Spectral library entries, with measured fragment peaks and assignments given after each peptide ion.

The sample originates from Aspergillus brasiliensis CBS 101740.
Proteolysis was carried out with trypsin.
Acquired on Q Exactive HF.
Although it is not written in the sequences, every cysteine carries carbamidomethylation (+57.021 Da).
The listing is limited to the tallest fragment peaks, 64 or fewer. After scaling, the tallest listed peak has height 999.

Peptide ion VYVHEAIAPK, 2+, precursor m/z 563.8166
84.081 | 245 <imm(K-NH3)>
86.097 | 101 <imm(L/I)>
86.251 | 78
102.056 | 100 <imm(E)>
107.738 | 116
110.071 | 224 <imm(H)>
129.102 | 421 <y1-H2O>
136.076 | 466 <imm(Y)>
139.077 | 78
146.300 | 84
147.112 | 217 <y1>
175.119 | 277
184.241 | 111
195.090 | 90
202.082 | 273
226.155 | 115 <y2-H2O>
230.986 | 89
235.144 | 465 <a2>
244.165 | 508 <y2>
263.139 | 315 <b2>
294.255 | 82
302.596 | 370
315.200 | 93 <y3>
383.215 | 551 <y7(2+)>
414.711 | 210
432.751 | 178 <y8(2+)>
463.241 | 999
522.264 | 198
602.327 | 92
621.341 | 98
628.358 | 128 <y6>
699.342 | 174 <b6>
731.367 | 138
765.419 | 201 <y7>
828.411 | 294
925.469 | 154
Confidence: secure, 99%

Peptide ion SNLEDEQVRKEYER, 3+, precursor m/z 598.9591
129.102 | 74
138.380 | 43
138.816 | 42
157.061 | 196
167.045 | 72
174.087 | 51 <a2>
175.118 | 210 <y1>
185.055 | 148 <b2-NH3>
200.140 | 52
202.082 | 641 <b2>
215.140 | 40
230.897 | 41
255.203 | 39
267.107 | 40
270.145 | 211
294.597 | 46
298.139 | 88 <b3-NH3>
302.574 | 102
315.168 | 62 <b3>
399.187 | 66
440.735 | 79 <y6(2+)>
467.227 | 63 <y3>
554.295 | 63 <y8(2+)>
596.250 | 46
609.815 | 65 <y9-H2O(2+)>
618.819 | 433 <y9(2+)>
667.818 | 142 <y10-NH3(2+)>
676.210 | 83
676.332 | 999 <y10(2+)>
723.842 | 42
731.843 | 226 <y11-H2O(2+)>
732.346 | 274 <y11-NH3(2+)>
740.853 | 935 <y11(2+)>
788.885 | 62 <y12-NH3(2+)>
789.381 | 84 <y12-NH3(2+) 13C>
797.396 | 762 <y12(2+)>
798.386 | 113
802.383 | 46
837.404 | 65
845.898 | 80 <y13-NH3(2+)>
846.402 | 91 <y13-NH3(2+) 13C>
854.914 | 64
859.896 | 68
860.412 | 50
Confidence: secure, 99%

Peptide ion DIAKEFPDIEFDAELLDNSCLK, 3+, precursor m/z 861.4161
200.138 | 159 <internal AK>
201.087 | 116 <internal AE>
201.123 | 577 <a2>
221.128 | 121
229.117 | 339 <b2>
243.133 | 113 <internal IE>
263.103 | 198 <internal FD>
302.619 | 173
321.279 | 106
326.176 | 115
345.670 | 99
377.183 | 208
416.455 | 91
420.227 | 159 <y3>
455.208 | 110
507.260 | 180 <y4>
519.292 | 311
539.279 | 140 <b5-H2O>
557.288 | 210 <b5>
579.790 | 125 <b10(2+)>
616.839 | 121
620.378 | 97
621.302 | 407 <y5>
688.340 | 126
704.364 | 488 <b6>
705.348 | 155
724.366 | 102
736.329 | 877 <y6>
801.408 | 117 <b7>
832.382 | 119 <y7-NH3>
849.416 | 999 <y7>
850.408 | 210
916.438 | 403 <b8>
917.428 | 227
945.486 | 110 <y8-NH3>
962.500 | 572 <y8>
1029.517 | 362 <b9>
1091.531 | 363 <y9>
1140.543 | 152 <b10-H2O>
1158.559 | 353 <b10>
1159.579 | 179
1160.563 | 177
1162.570 | 261 <y10>
1232.655 | 431
1277.594 | 183 <y11>
Confidence: secure, 99%

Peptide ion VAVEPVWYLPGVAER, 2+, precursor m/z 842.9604
120.081 | 269
129.102 | 202
136.076 | 210 <imm(Y)>
143.118 | 167 <a2>
147.112 | 94
159.091 | 171 <imm(W)>
169.133 | 231 <internal PV-CO>
171.076 | 98
171.112 | 436 <b2>
175.119 | 179 <y1>
197.128 | 193 <internal PV>
199.109 | 103 <internal EP-CO>
201.124 | 164 <internal VE-CO>
215.139 | 90
225.158 | 130
227.101 | 116 <internal EP>
229.117 | 185 <internal VE>
230.619 | 72
261.726 | 74
270.182 | 176 <b3>
300.155 | 109 <internal AVE>
302.574 | 186
325.987 | 99
353.457 | 86
379.771 | 89
383.209 | 117 <internal PVW>
469.746 | 99
546.272 | 150 <internal PVWY>
628.344 | 675 <y6>
659.354 | 128 <internal PVWYL>
741.421 | 261 <y7>
778.741 | 105
904.489 | 471 <y8>
929.419 | 102
947.522 | 89
1090.560 | 559 <y9>
1181.612 | 94
1189.612 | 142
1286.688 | 999 <y11>
1288.664 | 154
1327.625 | 94
1415.703 | 100 <y12>
Confidence: secure, 99%